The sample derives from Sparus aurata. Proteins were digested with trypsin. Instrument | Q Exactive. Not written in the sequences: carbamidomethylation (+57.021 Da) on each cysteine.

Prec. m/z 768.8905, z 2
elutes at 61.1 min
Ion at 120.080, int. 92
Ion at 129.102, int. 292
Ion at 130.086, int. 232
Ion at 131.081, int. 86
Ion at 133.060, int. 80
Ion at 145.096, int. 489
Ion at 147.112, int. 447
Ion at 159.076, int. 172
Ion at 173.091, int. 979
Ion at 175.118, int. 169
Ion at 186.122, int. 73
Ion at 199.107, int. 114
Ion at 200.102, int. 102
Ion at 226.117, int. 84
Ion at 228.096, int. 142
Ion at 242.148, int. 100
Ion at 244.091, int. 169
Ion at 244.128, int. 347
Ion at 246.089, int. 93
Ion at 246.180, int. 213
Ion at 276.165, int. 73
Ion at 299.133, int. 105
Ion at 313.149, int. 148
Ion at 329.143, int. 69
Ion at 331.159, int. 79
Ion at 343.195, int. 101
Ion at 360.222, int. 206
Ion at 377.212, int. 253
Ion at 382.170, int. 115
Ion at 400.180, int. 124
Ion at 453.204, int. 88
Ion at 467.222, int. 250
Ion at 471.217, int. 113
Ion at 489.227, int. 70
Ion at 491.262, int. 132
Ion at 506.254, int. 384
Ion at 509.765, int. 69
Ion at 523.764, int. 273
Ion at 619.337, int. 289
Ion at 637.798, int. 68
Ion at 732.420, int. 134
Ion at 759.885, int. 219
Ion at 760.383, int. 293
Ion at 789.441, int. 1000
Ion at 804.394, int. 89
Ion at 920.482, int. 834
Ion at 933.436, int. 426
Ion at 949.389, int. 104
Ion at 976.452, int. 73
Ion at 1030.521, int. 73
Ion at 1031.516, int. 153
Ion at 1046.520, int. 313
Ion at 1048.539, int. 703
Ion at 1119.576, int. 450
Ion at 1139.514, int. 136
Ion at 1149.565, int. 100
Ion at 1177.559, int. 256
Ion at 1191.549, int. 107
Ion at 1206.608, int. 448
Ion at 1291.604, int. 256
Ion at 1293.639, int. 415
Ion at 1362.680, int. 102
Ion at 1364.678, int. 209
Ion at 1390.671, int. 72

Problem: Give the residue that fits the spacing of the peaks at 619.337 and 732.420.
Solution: The distance between the peaks is 113.083, which fits the residue mass of leucine or isoleucine (L/I), 113.084.

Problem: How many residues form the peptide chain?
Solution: Residue count: 15.

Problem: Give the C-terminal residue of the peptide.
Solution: Arginine, R.

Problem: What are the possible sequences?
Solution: TAASSAQMGLIETTR
Probability: 0.99

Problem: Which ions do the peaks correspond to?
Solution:
y1	175.118
y2	276.165
y3	377.212
y4	506.254
y5	619.337
y6	732.420
y7	789.441
y8	920.482
y9	1048.539
y10	1119.576
y11	1206.608
y12	1293.639
y13	1364.678
b2	173.091
b3	244.128
b4	331.159
b6	489.227
b11	1031.516
y9-H2O	1030.521
b3-H2O	226.117
b4-H2O	313.149
b5-H2O	400.180
b6-H2O	471.217
a2	145.096
parent-H2O++	759.885
int(AS-CO)	131.081
int(AS)	159.076
int(AQ)	200.102
parent-H2O++ M+1	760.383

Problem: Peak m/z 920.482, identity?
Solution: m/z 920.482 is labelled y8, which refers to the last 8 residues (MGLIETTR), charge 1+.

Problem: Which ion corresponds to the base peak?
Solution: What appears at m/z 789.441 is y7, namely the last 7 residues (GLIETTR), charge 1+.

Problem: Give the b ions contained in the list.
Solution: b2, b3, b4, b6 and b11.